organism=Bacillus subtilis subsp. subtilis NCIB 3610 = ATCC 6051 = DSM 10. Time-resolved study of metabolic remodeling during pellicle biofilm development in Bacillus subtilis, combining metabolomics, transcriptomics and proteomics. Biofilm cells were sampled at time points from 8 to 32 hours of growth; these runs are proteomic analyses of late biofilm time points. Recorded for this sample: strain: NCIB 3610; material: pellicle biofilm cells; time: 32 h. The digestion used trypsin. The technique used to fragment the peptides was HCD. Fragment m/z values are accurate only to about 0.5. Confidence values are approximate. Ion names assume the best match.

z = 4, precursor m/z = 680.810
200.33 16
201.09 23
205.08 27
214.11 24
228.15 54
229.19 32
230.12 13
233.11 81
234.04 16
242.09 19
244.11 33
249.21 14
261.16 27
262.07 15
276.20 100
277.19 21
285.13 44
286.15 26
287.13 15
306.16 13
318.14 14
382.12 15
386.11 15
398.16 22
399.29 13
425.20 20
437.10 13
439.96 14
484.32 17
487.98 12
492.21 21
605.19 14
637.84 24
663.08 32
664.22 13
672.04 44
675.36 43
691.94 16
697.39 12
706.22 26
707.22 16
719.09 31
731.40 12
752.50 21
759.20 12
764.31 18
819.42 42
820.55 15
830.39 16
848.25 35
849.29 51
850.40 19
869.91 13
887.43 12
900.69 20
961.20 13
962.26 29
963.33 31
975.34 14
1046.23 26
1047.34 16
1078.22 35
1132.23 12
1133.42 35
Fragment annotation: y2 = 276.20, y11^2 = 637.84, y19^2 = 1078.22, y19^3 = 719.09, y23^3 = 869.91, b2 = 261.16, b3 = 318.14, b18^3 = 672.04, a2 = 233.11, y7 or b7 = 764.31
Hits:
1. IFGFTPTNGM[Oxidation]HNIHMNQGNAMDTR: favoured, 70%
2. IFGFTPTNGMHNIHM[Oxidation]NQGNAMDTR: outside chance, 25%
From protein: Uncharacterized protein YukJ (yukJ, C0SPB1)